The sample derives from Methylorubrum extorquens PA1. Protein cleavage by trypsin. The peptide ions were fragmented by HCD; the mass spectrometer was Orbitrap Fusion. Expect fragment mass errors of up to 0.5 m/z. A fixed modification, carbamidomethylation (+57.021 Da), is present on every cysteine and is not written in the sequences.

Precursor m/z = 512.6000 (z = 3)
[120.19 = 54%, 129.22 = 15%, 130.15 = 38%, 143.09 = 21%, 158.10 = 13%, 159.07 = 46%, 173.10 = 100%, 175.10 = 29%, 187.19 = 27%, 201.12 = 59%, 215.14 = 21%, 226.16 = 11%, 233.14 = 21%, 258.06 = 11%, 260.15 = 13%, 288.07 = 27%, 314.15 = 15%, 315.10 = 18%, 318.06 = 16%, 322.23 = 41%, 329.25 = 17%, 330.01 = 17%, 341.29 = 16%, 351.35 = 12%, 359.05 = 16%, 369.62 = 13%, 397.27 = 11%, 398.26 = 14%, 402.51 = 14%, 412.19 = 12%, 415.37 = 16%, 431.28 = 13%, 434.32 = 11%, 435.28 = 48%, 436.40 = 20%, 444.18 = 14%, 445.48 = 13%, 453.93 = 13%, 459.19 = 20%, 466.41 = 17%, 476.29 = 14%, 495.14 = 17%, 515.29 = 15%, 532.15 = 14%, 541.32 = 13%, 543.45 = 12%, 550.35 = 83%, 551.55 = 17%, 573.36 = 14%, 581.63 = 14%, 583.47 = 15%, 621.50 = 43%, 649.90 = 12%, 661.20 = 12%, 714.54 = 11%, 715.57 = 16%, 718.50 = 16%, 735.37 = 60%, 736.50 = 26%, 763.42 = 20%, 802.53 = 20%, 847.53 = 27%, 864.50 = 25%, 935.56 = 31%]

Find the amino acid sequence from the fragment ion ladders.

Given a precursor m/z of 512.6000 and a charge of 3+, the neutral mass equals 1534.778 Da.

y series, read from the C-terminus, beginning at water plus a proton (19.018):
y1 175.10: +156.08 = R
y2 322.23: +147.13 = F
y3 435.28: +113.05 = L/I
y4 550.35: +115.07 = D
y5 621.50: +71.15 = A
y6 735.37: +113.87 = N
y7 864.50: +129.13 = E
y8 935.56: +71.06 = A
Delta mass, final y ion to intact peptide (MH+): 600.23 = residues not identified by this step

b ions read from the N-terminal end; the starting point is a proton (1.007):
b2 201.12: +200.11 = a mass that would fit A + E, or L/I + S, or T + V
b3 314.15: +113.03 = L/I
b4 415.37: +101.22 = T

Between the cleavages of b 415.37 and y 935.56, by the precursor mass: 185.86 = W

Partial sequence: (200.11 Da)LTWAENADLFR. L stands for leucine or isoleucine, which have the same mass.

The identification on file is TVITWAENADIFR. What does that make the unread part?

200.11: TV, 200.116 by calculation
Whole peptide: calculated 1534.778 Da, measured 1534.778.

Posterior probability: 0.99
Peaks accounted for:
imm(F): 120.19
imm(W): 159.07
a(2): 173.10
y(1): 175.10
b(2): 201.12
b(3): 314.15
y(2): 322.23
b(4)-18: 397.27
b(4): 415.37
y(3): 435.28
y(4): 550.35
a(5): 573.36
y(5): 621.50
y(6): 735.37
y(6) iso1: 736.50
y(7): 864.50
y(8): 935.56